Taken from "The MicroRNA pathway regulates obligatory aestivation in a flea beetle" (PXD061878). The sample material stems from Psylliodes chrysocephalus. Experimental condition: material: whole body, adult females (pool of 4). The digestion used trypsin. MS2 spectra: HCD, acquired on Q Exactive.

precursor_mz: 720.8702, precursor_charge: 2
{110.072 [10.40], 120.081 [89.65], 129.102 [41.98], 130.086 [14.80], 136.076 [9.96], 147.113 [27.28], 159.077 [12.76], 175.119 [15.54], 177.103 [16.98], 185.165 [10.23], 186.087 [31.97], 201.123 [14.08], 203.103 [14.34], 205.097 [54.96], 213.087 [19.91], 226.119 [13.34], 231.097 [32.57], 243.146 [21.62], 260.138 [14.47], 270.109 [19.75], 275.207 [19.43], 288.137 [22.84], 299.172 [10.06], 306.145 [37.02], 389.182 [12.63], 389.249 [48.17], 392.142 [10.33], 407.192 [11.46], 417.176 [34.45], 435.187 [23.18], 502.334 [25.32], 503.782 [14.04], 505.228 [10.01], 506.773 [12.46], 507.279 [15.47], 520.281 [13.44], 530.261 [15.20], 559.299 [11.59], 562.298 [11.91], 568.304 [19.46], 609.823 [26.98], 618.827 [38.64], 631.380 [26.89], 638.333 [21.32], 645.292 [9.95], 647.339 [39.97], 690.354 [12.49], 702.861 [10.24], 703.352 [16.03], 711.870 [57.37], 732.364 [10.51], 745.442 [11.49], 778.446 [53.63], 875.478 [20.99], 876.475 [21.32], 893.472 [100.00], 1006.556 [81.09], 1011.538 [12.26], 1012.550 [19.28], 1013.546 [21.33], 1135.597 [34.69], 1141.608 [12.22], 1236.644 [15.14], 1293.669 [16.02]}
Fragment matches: 120.081: Imm-F, 129.102: y1-H2O, 130.086: y1-NH3, 147.113: y1, 159.077: internal GT, 177.103: a2, 203.103: internal TE-CO, 205.097: b2, 213.087: internal TE-H2O, 231.097: internal TE, 243.146: internal NK, 275.207: y2, 288.137: b3-H2O, 306.145: b3, 389.249: y3, 392.142: internal DFE, 407.192: a4, 417.176: b4-H2O, 435.187: b4, 502.334: y4, 503.782: y8++, 505.228: internal ELDF, 530.261: b5-H2O, 559.299: y9-H2O++, 568.304: y9++, 609.823: y10-H2O++, 618.827: y10++, 631.380: y5, 638.333: y11-H2O++, 645.292: b6-H2O, 647.339: y11++, 711.870: parent-H2O++, 778.446: y6, 893.472: y7, 1006.556: y8, 1135.597: y9, 1236.644: y10, 1293.669: y11
Possible sequences:
* FGTELDFEINKK: 99%
PTMs: none
Monoisotopic mass: 1439.7296 Da
Error: -2.6 ppm
Share of listed intensity explained: 75%
Bond coverage: 11 of 11
Protein match: Apolipophorin (PSYICH_LOCUS3168, A0A9P0CET2)
Species: Psylliodes chrysocephalus